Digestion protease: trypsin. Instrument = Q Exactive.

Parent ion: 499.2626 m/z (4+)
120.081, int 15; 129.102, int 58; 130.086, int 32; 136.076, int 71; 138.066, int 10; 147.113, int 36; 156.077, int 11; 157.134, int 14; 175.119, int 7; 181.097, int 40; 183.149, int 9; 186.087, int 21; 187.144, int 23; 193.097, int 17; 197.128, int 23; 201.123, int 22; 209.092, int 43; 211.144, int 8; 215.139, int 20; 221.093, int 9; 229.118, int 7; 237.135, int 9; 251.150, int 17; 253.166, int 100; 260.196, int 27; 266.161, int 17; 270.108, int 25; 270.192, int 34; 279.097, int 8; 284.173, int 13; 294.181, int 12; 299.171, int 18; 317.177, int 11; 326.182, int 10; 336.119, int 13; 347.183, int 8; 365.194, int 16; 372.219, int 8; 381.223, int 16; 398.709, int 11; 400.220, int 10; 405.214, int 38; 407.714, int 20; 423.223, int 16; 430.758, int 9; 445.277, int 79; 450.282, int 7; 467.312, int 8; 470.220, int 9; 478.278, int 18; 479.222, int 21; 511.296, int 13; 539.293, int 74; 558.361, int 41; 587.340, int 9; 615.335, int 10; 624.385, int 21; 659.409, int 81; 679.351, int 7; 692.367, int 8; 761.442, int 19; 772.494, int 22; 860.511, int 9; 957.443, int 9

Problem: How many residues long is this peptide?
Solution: Residue count: 17.

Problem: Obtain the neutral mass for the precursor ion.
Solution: 1993.021 Da, where the mass equals 4 times (m/z − 1.00728).

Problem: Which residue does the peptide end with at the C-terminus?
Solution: The residue is lysine (K).

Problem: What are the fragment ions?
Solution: y1 at 147.113, y2 at 284.173, y4 at 511.296, y5 at 624.385, y6 at 761.442, y6 2+ at 381.223, y7 at 860.511, y7 2+ at 430.758, b2 at 270.192, b5 at 539.293, y1-H2O at 129.102, y1-NH3 at 130.086, y2-H2O at 266.161, b2-NH3 at 253.166, b3-H2O 2+ at 175.119, b7-CH4SO at 679.351, b9-CH4SO at 957.443, int. PGD at 270.108, int. GYD at 336.119, int. HLN at 365.194, int. HLNL at 478.278, Imm-Y at 136.076

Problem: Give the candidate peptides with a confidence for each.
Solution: {"LRPGDM[+15.9949]GYDIVHLNLHK": "near certain"}

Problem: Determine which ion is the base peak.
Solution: Ion: b2-NH3. m/z: 253.166. Corresponds to the first 2 residues (LR), charge 1+ after loss of ammonia.